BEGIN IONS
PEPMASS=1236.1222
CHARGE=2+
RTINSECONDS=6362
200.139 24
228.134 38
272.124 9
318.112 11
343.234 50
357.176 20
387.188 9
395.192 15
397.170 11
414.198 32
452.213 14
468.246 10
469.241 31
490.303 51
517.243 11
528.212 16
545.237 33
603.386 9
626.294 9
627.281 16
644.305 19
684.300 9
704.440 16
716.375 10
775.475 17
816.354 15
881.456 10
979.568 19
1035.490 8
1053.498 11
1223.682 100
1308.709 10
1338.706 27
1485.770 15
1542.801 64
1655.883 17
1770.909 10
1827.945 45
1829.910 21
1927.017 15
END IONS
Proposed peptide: NLEGMVGDIGFDPFGFATIFPVK, probability 0.99
Mods: none
Chemical formula: C117H171N25O32S
Matched intensity: 83%
Source protein: Light harvesting complex protein (LHCP4, D8LCR7)
Residues: 77-99
Organism: Ectocarpus siliculosus
Explained peaks: 343.23: y3, 490.30: y4, 603.39: y5, 704.44: y6, 775.48: y7, 979.57: y9, 1223.68: y11, 1338.71: y12, 1485.77: y13, 1542.80: y14, 1655.88: y15, 1770.91: y16, 1827.95: y17, 1927.02: y18, 228.13: b2, 357.18: b3, 414.20: b4, 545.24: b5, 644.31: b6, 816.35: b8, 397.17: b4-NH3, 528.21: b5-NH3, 626.29: b6-H2O, 627.28: b6-NH3, 684.30: b7-NH3, 200.14: a2, 517.24: a5, 272.12: internal VGD, 318.11: internal EGM

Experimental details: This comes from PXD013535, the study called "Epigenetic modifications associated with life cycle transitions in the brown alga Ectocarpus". The sample was obtained from Ectocarpus siliculosus. Sample details: strain: Ec32; material: histones from isolated nuclei; extract: acid-extracted histones, SDS-PAGE gel band, protease digest. Proteins were cut into peptides with trypsin. Acquisition details: instrument Q Exactive HF-X, fragmentation HCD.